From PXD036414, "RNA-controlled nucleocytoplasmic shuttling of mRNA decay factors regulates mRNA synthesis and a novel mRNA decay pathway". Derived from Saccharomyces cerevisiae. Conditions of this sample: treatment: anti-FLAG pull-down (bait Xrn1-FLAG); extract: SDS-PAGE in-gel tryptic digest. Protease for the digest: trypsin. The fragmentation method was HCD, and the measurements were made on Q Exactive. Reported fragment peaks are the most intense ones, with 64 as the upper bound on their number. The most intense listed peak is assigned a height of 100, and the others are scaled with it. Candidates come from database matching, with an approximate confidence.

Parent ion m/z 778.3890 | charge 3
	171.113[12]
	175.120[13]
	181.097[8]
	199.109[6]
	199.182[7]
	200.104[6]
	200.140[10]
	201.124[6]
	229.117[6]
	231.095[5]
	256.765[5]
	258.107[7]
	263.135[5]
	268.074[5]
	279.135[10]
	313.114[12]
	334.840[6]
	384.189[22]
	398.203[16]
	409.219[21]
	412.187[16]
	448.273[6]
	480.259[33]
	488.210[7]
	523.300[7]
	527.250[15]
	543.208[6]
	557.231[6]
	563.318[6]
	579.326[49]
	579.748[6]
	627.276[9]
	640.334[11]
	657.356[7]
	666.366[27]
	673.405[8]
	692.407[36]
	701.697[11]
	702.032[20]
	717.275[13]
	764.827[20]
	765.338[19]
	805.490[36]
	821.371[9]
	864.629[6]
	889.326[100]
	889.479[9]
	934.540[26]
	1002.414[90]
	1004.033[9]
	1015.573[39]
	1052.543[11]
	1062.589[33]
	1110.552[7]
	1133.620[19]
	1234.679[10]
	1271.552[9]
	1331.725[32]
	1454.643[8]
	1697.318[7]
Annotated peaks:
889.326 → b9
1002.414 → b10
579.326 → y5
805.490 → y7
692.407 → y6
1062.589 → y9
480.259 → y4
1331.725 → y12
666.366 → y12^2+
934.540 → y8
409.219 → y3
764.827 → b15^2+
1133.620 → y10
398.203 → int. PTAQ
527.250 → int. PTAQE
175.120 → y1
717.275 → b7
171.113 → int. VA
640.334 → int. PTAQEL
1234.679 → y11
821.371 → b16^2+
627.276 → b13-18^2+
1271.552 → b13
181.097 → int. PT-18
258.107 → int. QE
657.356 → y12-18^2+
488.210 → b4
199.109 → int. PT
229.117 → int. DI
201.124 → int. DI-28
200.104 → int. AQ
Likeliest peptide: SRDEGGN[Deamidated]GDIPTAQELLVAYAR 0.95
Modifications: deamidation on N7
Matched intensity: 70%
Cleavages seen: 14 of 21
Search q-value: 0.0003
Neutral mass: 2332.145 Da